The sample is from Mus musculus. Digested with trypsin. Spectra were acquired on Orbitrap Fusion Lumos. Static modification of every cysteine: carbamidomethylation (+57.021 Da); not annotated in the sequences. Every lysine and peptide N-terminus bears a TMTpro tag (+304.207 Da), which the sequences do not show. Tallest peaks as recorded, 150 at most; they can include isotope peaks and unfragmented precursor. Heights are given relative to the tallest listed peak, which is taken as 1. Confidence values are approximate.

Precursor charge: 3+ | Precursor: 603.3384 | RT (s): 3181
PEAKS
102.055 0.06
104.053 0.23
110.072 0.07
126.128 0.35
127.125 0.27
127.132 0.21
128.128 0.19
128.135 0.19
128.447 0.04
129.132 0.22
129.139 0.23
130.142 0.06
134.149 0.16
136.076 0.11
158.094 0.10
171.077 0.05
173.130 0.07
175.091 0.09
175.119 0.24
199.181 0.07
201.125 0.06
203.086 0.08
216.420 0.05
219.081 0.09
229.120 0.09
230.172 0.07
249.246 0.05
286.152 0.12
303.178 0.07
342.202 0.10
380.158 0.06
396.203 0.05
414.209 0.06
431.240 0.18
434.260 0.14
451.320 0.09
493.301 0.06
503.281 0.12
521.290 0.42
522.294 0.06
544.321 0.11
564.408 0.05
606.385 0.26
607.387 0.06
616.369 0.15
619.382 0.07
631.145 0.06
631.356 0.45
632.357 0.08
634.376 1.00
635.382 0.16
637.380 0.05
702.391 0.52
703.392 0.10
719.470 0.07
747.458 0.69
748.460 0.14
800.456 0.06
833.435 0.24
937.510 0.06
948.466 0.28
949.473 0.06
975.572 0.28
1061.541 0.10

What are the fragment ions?
y1 +R at 175.12, y2 +Q at 303.18, y3 +Q at 431.24, y4 +L at 544.32, y5 +S at 631.36, y6 +A at 702.39, y7 +M at 833.44, y8 +D at 948.47, y9 +L at 1061.54, b1 +E at 434.26, b2 +S at 521.29, b3 +L at 634.38, b4 +L at 747.46, b6 +LD at 975.57, y1-NH3 at 158.09, y2-NH3 at 286.15, y3-NH3 at 414.21, b2-H2O at 503.28, b3-H2O at 616.37, a2 at 493.30, a3 at 606.39, int(SL-CO) at 173.13, int(MA-CO) at 175.09, int(SL) at 201.13, int(MA) at 203.09, int(LD) at 229.12, int(LLD) at 342.20, E immonium at 102.06, M immonium at 104.05, reporter at 126.13, reporter at 127.13, reporter at 127.13, reporter at 128.13, reporter at 128.14, reporter at 129.13, reporter at 129.14, reporter at 130.14, reporter at 134.15, b2 iso1 at 522.29, a3 iso1 at 607.39, y5 iso1 at 632.36, b3 iso1 at 635.38, y6 iso1 at 703.39, b4 iso1 at 748.46, y8 iso1 at 949.47

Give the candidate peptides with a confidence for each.
- ESLLLDMASLQQR (99%)

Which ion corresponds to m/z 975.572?
The peak at m/z 975.572 is assigned to b6, which represents the first 6 residues (ESLLLD), charge 1+.